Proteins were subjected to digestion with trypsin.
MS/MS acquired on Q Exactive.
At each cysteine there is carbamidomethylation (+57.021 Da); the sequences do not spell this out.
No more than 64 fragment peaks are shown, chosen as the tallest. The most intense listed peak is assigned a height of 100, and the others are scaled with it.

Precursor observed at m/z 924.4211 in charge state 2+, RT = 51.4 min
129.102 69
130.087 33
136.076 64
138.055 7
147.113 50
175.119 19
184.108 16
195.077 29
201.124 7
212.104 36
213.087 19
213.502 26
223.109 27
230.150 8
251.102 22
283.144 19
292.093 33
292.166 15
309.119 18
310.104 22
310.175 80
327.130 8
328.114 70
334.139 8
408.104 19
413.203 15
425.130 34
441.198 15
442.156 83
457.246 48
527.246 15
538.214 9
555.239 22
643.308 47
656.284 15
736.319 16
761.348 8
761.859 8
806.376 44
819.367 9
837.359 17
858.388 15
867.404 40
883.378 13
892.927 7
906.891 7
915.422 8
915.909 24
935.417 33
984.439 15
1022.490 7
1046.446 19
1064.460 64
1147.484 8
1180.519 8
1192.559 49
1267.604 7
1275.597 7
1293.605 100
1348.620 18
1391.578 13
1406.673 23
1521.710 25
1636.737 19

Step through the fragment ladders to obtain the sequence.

A neutral mass of 1846.828 Da follows from the precursor at m/z 924.4211 with charge 2+.

Here is the y series, read from the C-terminus and starting from water plus a proton (19.018):
y1 147.113: +128.095 = K
y2 310.175: +163.062 = Y
y3 457.246: +147.071 = F
y(n) 643.308: +186.062 = a gap (could be W, or A + D, or E + G, in either order)
y(n) 806.376: +163.068 = Y
y(n) 935.417: +129.041 = E
y(n) 1064.460: +129.043 = E
y(n) 1192.559: +128.099 = K
y(n) 1293.605: +101.046 = T
y(n) 1406.673: +113.068 = L/I
y(n) 1521.710: +115.037 = D
y(n) 1636.737: +115.027 = D
Step from the final y ion to the whole peptide (MH+): 211.10 = a gap (could be N + P, in either order)

The b ladder begins at 1.007 (a proton) and is read from the N-terminus:
b2 212.104: +211.097 = a gap (could be N + P, in either order)
b3 327.130: +115.026 = D
b4 442.156: +115.026 = D
b5 555.239: +113.083 = L/I
b6 656.284: +101.045 = T
b(n) 1391.578: +735.294 = a gap, left open
What is left from the last b ion to MH+ less water: 438.25 = a gap, left open

Reading, N- to C-terminus: <211.097>DDLTKEEY<186.062>FYK (unresolved stretches are given as masses). Any L could be I.

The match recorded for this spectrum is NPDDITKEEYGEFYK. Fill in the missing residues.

211.097 = NP (calculated 211.096)
186.062 = GE (calculated 186.064)
The whole peptide comes to 1846.826 Da, against 1846.828 measured.

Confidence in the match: firm, 99%
What each peak is: 129.102: y1-H2O; 130.087: y1-NH3; 136.076: immonium Y; 147.113: y1; 184.108: a2; 195.077: b2-NH3; 212.104: b2; 213.087: internal PD; 230.150: internal TK; 292.166: y2-H2O; 309.119: b3-H2O; 310.104: b3-NH3; 310.175: y2; 327.130: b3; 328.114: internal PDD; 334.139: internal GEF; 425.130: b4-NH3; 441.198: internal PDDI; 442.156: b4; 457.246: y3; 527.246: a5; 538.214: b5-NH3; 555.239: b5; 643.308: y5; 656.284: b6; 761.348: y12++; 806.376: y6; 858.388: y14-H2O++; 867.404: y14++; 915.422: p-H2O++; 915.909: p-NH3++; 935.417: y7; 1046.446: y8-H2O; 1064.460: y8; 1192.559: y9; 1275.597: y10-H2O; 1293.605: y10; 1391.578: b12; 1406.673: y11; 1521.710: y12; 1636.737: y13